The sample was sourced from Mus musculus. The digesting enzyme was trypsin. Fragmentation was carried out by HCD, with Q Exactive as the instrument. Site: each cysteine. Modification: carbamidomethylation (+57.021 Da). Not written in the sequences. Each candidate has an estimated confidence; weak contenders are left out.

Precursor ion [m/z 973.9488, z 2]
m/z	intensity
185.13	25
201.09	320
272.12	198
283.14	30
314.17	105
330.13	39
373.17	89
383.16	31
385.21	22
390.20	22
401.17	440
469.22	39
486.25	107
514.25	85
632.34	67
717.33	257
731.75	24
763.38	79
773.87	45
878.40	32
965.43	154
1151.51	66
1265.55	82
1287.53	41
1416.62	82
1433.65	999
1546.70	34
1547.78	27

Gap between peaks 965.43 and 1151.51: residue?
The interval measures 186.08 and matches tryptophan (W), residue mass 186.08.

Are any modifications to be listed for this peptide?
Yes, the peptide carries a diglycine remnant of ubiquitin on K13.

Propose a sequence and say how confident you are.
AEAEIPANWSDMK[GG]QDK
Est. probability: 0.99
Competing matches: none found

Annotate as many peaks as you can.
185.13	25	?
201.09	320	b2
272.12	198	b3
283.14	30	int PAN
314.17	105	int AEI
330.13	39	int EAE
373.17	89	y3-NH3
383.16	31	b4-H2O
385.21	22	?
390.20	22	y3
401.17	440	b4
469.22	39	?
486.25	107	a5
514.25	85	b5
632.34	67	y4
717.33	257	y11^2
731.75	24	?
763.38	79	y5
773.87	45	y12^2
878.40	32	y6
965.43	154	y7
1151.51	66	y8
1265.55	82	y9
1287.53	41	?
1416.62	82	y11-NH3
1433.65	999	y11
1546.70	34	?
1547.78	27	?

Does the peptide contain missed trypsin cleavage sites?
Missed cleavages: none.

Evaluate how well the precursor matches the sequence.
Calculated m/z 973.9493 implies an error of -0.5 ppm.

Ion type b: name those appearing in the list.
b2, b3, b4 and b5.